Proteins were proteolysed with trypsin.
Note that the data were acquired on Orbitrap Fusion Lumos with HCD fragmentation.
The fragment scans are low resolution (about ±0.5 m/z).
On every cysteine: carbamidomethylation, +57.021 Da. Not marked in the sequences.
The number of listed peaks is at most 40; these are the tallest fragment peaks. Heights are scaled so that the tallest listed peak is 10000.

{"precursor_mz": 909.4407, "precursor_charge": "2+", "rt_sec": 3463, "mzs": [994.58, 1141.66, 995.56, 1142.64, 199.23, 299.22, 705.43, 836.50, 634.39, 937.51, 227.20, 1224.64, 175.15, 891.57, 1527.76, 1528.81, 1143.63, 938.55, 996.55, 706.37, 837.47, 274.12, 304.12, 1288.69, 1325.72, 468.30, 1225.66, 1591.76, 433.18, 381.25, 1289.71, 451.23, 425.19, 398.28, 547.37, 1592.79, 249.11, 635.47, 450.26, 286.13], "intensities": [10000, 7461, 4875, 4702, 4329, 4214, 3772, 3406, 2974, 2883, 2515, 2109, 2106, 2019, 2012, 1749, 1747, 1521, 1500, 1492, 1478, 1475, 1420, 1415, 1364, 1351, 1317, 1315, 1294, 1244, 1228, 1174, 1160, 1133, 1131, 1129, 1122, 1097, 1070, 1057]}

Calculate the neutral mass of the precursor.
1816.867 Da, found by subtracting 1.00728 from the m/z and multiplying the difference by 2.

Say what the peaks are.
994.58	y9
1141.66	y10
995.56	y9 iso1
1142.64	y10 iso1
199.23	a2
705.43	y6
836.50	y7
634.39	y5
937.51	y8
227.20	b2
175.15	y1
938.55	y8 iso1
706.37	y6 iso1
837.47	y7 iso1
1288.69	y11
1591.76	y14
1289.71	y11 iso1
547.37	y4
1592.79	y14 iso1
635.47	y5 iso1
286.13	a3

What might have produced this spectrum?
LLSDTM(ox)FGTMASCVIR [very high]

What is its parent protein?
RNA-editing substrate-binding complex 8 protein HEAT repeats domain-containing protein (Tb10.6k15.0150, Q389W4), residues 314 to 329.

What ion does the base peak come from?
The peak at m/z 994.58 is assigned to y9, which represents the last 9 residues (GTMASCVIR), charge 1+.